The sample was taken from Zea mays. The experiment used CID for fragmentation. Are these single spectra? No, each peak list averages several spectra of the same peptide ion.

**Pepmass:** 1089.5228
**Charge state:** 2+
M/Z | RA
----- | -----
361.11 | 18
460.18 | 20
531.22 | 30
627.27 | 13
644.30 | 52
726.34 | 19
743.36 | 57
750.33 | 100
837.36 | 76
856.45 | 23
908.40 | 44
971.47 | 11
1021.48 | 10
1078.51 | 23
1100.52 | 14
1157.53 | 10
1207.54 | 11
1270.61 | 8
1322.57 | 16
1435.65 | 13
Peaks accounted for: b3 361.11, b4 460.18, b5 531.22, b6-NH3 627.27, b6 644.30, b7-NH3 726.34, b7 743.36, y6 750.33, y7 837.36, b8 856.45, y8 908.40, b9 971.47, y9 1021.48, y10 1078.51, b10 1100.52, b11 1157.53, y11 1207.54, b12 1270.61, y12 1322.57, y13 1435.65
Top hit: DMNVALVLDEGLASPGEEYR, probability 99%
Modifications: none
Molecular formula: C93H148N24O34S
Calculated mass: 2177.0310 Da
Intensity explained: 100%
Backbone bonds with an ion: 12 of 19